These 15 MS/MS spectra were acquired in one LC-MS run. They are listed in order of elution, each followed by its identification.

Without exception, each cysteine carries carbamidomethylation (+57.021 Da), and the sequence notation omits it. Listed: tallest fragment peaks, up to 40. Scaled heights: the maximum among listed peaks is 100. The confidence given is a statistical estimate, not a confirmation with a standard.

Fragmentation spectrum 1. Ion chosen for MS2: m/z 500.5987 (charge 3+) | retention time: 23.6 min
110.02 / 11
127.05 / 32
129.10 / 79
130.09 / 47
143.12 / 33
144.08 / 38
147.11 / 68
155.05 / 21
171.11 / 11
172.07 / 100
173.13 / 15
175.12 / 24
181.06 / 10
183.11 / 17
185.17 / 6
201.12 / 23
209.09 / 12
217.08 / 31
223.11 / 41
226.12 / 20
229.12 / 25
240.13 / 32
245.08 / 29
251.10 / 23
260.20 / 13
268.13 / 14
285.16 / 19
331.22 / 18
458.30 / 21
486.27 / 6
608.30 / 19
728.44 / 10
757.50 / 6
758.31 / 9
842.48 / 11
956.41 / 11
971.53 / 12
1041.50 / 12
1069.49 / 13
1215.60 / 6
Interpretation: LDTVLQASPEDRR (0.90)
Theoretical neutral mass: 1498.7740 Da; Precursor mass error: +0.2 ppm; Cleavages seen: 3 of 12
Interpreted peaks:
175.12,y1
201.12,a2
229.12,b2
331.22,y2

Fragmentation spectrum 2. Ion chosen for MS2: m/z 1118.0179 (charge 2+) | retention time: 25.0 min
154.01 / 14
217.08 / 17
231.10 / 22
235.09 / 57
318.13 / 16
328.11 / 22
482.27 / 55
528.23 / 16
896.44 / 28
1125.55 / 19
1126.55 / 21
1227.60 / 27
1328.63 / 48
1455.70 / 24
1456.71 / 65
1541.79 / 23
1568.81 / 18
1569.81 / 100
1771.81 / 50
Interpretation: RPVEPSTETQTTQISDTESE (0.90)
Theoretical neutral mass: 2234.0186 Da; Precursor mass error: +1.2 ppm; Cleavages seen: 6 of 19
Interpreted peaks:
217.08,y2-H2O
235.09,y2
318.13,internal-STE
482.27,b4
896.44,b8
1125.55,b10
1126.55,b10 M+1
1455.70,b13
1568.81,b14

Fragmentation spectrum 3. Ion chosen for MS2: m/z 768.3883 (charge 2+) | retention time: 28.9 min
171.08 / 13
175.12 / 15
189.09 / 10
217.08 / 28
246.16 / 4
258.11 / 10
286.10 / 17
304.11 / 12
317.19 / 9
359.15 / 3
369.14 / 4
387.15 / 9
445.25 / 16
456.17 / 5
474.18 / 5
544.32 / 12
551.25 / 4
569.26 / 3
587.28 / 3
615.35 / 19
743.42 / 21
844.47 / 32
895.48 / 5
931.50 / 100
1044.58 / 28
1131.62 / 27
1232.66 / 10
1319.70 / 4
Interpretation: TDSTSLSTQAVQAAR (0.99)
Theoretical neutral mass: 1534.7587 Da; Precursor mass error: +2.2 ppm; Cleavages seen: 13 of 14
Interpreted peaks:
175.12,y1
189.09,a2
217.08,b2
246.16,y2
286.10,b3-H2O
304.11,b3
317.19,y3
387.15,b4-H2O
445.25,y4
474.18,b5-H2O
544.32,y5
587.28,b6-H2O
615.35,y6
743.42,y7
844.47,y8
931.50,y9
1044.58,y10
1131.62,y11
1232.66,y12
1319.70,y13

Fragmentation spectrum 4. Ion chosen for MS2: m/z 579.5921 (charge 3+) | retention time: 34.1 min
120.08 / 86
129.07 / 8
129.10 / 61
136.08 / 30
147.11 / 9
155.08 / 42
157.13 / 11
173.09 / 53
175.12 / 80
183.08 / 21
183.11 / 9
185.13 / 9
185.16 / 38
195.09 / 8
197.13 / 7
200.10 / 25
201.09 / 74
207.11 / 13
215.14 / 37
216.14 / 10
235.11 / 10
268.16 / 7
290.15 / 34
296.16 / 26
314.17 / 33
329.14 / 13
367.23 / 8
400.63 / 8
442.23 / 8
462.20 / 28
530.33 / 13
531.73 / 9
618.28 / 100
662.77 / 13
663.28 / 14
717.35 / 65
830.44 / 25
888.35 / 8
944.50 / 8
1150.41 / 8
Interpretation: EALVFDEDDEQRDR (0.90)
Theoretical neutral mass: 1735.7649 Da; Precursor mass error: -6.0 ppm; Cleavages seen: 6 of 13
Interpreted peaks:
120.08,immonium F
157.13,internal-AL-CO
173.09,a2
175.12,y1
183.08,b2-H2O
185.13,internal-AL
201.09,b2
290.15,y2
296.16,b3-H2O
314.17,b3
531.73,y8++
662.77,y10++
663.28,y10++ M+1
Probably co-isolated: GAAELVGVGDDR, 2+, precursor 579.79. Ions: b2 129.07, b3 200.10, b4 329.14, b5 442.23, y4 462.20, y6 618.28, y7 717.35, y8 830.44

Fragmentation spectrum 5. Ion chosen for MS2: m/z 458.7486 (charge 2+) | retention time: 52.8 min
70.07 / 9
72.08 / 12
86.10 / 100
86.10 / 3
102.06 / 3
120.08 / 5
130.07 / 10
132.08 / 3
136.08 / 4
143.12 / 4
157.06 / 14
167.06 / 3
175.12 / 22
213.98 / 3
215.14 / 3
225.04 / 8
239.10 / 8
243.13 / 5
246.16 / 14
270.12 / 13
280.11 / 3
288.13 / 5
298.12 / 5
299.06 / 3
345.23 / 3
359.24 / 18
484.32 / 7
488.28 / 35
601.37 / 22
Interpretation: EWIEIAR (0.99)
Theoretical neutral mass: 915.4814 Da; Precursor mass error: +1.3 ppm; Cleavages seen: 5 of 6
Interpreted peaks:
86.10,immonium L/I
102.06,a1
175.12,y1
215.14,internal-IE-CO
243.13,internal-IE
246.16,y2
288.13,a2
298.12,b2-H2O
359.24,y3
488.28,y4
601.37,y5

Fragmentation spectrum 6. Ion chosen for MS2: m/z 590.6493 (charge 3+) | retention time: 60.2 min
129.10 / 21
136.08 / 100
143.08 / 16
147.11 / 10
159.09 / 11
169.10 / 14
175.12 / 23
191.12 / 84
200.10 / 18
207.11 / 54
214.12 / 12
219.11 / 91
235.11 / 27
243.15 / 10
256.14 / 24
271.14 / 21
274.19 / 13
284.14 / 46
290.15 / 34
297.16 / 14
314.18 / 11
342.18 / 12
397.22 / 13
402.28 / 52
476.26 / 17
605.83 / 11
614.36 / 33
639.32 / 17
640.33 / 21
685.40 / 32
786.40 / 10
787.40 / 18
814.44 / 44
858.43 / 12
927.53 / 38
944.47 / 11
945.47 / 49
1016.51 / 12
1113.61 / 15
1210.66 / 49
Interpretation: FAAAAGAPWLEAPDVRK (0.99)
Theoretical neutral mass: 1768.9261 Da; Precursor mass error: +0.0 ppm; Cleavages seen: 10 of 16
Interpreted peaks:
129.10,y1-H2O
143.08,internal-AA
147.11,y1
159.09,immonium W
169.10,internal-AP
191.12,a2
200.10,internal-AAG
214.12,internal-AAA
219.11,b2
256.14,internal-PW-CO
271.14,internal-AAAG
284.14,internal-PW
290.15,b3
297.16,internal-AGAP
397.22,internal-PWL
402.28,y3
605.83,y10++
614.36,y5
639.32,b8-H2O
685.40,y6
814.44,y7
927.53,y8
1113.61,y9
1210.66,y10

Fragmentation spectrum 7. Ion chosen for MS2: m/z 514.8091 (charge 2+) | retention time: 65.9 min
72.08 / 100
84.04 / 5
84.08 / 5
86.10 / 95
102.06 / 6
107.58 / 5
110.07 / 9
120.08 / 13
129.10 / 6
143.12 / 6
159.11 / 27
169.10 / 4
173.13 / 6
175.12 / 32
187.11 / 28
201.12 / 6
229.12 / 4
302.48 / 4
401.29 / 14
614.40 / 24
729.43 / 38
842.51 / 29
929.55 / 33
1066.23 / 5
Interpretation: VSLDNVLLR (0.99)
Theoretical neutral mass: 1027.6026 Da; Precursor mass error: +1.0 ppm; Cleavages seen: 6 of 8
Interpreted peaks:
72.08,immonium V
86.10,immonium L/I
159.11,a2
169.10,b2-H2O
173.13,internal-SL-CO
175.12,y1
187.11,b2
201.12,internal-SL
229.12,internal-LD
401.29,y3
614.40,y5
729.43,y6
842.51,y7
929.55,y8

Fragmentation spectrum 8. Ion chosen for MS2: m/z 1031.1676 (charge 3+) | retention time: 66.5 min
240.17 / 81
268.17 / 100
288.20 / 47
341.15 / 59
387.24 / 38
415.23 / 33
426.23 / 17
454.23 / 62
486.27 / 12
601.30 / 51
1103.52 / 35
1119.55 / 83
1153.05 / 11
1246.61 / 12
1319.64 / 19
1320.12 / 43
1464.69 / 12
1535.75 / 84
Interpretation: GEPGIFADSGEKRPDAPFTPFQENSELR (0.90)
Theoretical neutral mass: 3090.4683 Da; Precursor mass error: +4.1 ppm; Cleavages seen: 8 of 27
Interpreted peaks:
268.17,internal-PGI
288.20,y2
341.15,b4
415.23,internal-PGIF
426.23,a5
454.23,b5
486.27,y4-H2O
601.30,b6
1119.55,y9
1153.05,y20++
1319.64,y23++
1464.69,y12
1535.75,y13

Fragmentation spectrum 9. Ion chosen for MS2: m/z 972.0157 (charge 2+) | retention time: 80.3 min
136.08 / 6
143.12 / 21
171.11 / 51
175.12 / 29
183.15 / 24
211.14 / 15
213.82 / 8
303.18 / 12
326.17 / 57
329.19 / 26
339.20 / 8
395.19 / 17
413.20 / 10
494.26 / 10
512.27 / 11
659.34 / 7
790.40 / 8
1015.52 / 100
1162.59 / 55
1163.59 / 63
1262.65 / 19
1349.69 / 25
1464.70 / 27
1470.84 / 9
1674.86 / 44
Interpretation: AVVPLDSVFPQGVTTEQR (0.90)
Theoretical neutral mass: 1942.0160 Da; Precursor mass error: +0.4 ppm; Cleavages seen: 6 of 17
Interpreted peaks:
143.12,a2
171.11,b2
175.12,y1
183.15,internal-PL-CO
211.14,internal-PL
303.18,y2
326.17,internal-PLD
413.20,internal-PLDS
512.27,internal-PLDSV
659.34,internal-PLDSVF
790.40,y7
1015.52,y9
1162.59,y10
1163.59,y10 M+1

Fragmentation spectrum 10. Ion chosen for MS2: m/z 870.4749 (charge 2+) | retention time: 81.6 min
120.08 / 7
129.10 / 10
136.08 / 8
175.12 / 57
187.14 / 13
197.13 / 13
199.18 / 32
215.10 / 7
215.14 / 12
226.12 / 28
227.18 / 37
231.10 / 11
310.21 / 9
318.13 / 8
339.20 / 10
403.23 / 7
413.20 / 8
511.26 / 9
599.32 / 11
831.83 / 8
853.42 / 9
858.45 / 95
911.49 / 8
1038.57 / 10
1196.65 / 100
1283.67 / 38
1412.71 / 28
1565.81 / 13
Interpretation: LLTESPQLPILECAR (0.90)
Theoretical neutral mass: 1738.9288 Da; Precursor mass error: +3.7 ppm; Cleavages seen: 6 of 14
Interpreted peaks:
175.12,y1
187.14,internal-LT-CO
197.13,internal-LT-H2O
199.18,a2
215.14,internal-LT
226.12,internal-PQ
227.18,b2
231.10,internal-TE
310.21,b3-H2O
318.13,internal-TES
339.20,internal-PQL
858.45,y7
1196.65,y10
1283.67,y11
1412.71,y12
1565.81,b14

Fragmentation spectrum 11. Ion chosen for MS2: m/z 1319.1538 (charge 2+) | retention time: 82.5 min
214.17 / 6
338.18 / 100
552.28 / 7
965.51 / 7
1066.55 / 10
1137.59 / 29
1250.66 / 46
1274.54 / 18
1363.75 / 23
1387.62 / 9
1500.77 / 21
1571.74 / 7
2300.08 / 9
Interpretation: GSSLSNSFNENHILATTQAIVDYR (0.90)
Theoretical neutral mass: 2636.2831 Da; Precursor mass error: +3.8 ppm; Cleavages seen: 7 of 23
Interpreted peaks:
338.18,y2
552.28,y4
965.51,y8
1066.55,y9
1137.59,y10
1250.66,y11
1274.54,b12
1363.75,y12
1387.62,b13
1571.74,b15
2300.08,b22

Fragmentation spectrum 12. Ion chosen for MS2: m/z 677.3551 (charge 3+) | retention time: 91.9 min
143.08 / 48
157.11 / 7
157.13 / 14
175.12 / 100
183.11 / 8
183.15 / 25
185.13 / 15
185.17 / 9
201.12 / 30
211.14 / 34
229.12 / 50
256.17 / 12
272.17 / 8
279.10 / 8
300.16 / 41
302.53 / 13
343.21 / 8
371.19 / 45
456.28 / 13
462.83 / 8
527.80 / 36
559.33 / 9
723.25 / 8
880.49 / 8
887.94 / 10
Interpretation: AALDLYDVDPIGLDRLDR (0.90)
Theoretical neutral mass: 2029.0480 Da; Precursor mass error: -2.2 ppm; Cleavages seen: 6 of 17
Interpreted peaks:
143.08,b2
157.11,y1-H2O
157.13,internal-AL-CO
175.12,y1
183.15,internal-PI-CO
185.13,internal-AL
201.12,internal-LD-CO
211.14,internal-PI
229.12,internal-LD
256.17,b3
279.10,internal-YD
300.16,internal-ALD
371.19,b4
527.80,y9++
559.33,y4
887.94,y15++

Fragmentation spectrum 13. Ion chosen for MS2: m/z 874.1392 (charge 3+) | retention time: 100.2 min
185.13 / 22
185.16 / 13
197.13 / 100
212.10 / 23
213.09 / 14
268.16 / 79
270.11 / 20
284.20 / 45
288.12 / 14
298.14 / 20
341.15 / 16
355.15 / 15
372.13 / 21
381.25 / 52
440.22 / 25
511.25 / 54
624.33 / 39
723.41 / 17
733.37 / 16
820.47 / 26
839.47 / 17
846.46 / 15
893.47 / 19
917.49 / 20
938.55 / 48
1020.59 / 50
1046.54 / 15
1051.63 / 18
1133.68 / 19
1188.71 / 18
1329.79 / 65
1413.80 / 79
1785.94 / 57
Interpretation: AGDPVAIVLPNCPQHIVAFYAVLR (0.90)
Theoretical neutral mass: 2619.3995 Da; Precursor mass error: -1.4 ppm; Cleavages seen: 10 of 23
Interpreted peaks:
268.16,internal-PVA
270.11,internal-GDP
284.20,internal-VAI
341.15,b4
372.13,internal-PNC
381.25,internal-PVAI
440.22,b5
511.25,b6
624.33,b7
723.41,b8
839.47,y7
938.55,y8
1051.63,y9
1188.71,y10
1413.80,y12

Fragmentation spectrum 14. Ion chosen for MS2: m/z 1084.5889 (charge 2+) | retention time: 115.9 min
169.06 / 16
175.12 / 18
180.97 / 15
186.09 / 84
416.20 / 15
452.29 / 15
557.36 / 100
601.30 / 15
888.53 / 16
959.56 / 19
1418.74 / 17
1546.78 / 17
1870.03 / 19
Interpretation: GQIPLLQDCLAAMSIPVLTK (0.90)
Theoretical neutral mass: 2167.1745 Da; Precursor mass error: -5.2 ppm; Cleavages seen: 7 of 19
Interpreted peaks:
169.06,b2-NH3
186.09,b2
452.29,internal-QIPL
557.36,y5
888.53,y8
959.56,y9
1418.74,y13
1546.78,y14
1870.03,y17

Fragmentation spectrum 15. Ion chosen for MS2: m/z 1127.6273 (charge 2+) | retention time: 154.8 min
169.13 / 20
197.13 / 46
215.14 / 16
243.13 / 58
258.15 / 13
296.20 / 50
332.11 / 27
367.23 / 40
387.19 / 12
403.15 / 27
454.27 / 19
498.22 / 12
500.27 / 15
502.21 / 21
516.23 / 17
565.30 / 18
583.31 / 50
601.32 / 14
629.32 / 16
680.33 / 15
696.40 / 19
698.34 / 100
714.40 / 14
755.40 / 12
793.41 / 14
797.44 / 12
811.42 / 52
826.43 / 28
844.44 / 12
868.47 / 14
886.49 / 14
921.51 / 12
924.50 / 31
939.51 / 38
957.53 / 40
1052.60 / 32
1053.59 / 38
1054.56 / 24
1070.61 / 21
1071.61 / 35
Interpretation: LSGLETITAAIPVVASEDLIEI (0.90)
Theoretical neutral mass: 2253.2355 Da; Precursor mass error: +2.0 ppm; Cleavages seen: 7 of 21
Interpreted peaks:
243.13,y2-H2O
258.15,b3
296.20,internal-PVV
332.11,internal-SED
367.23,internal-PVVA
387.19,internal-SGLE
403.15,internal-ASED
454.27,internal-PVVAS
500.27,b5
583.31,b6-H2O
601.32,b6
696.40,b7-H2O
714.40,b7
797.44,b8-H2O
886.49,b9
939.51,b10-H2O
957.53,b10
1052.60,b11-H2O
1070.61,b11

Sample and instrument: Derived from Microbacterium sp. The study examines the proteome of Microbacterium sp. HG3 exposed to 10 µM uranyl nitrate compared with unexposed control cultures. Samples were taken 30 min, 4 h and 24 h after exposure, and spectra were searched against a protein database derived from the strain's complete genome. Experimental condition: strain: HG3. Proteolysis was carried out with trypsin. The instrument used was Q Exactive HF.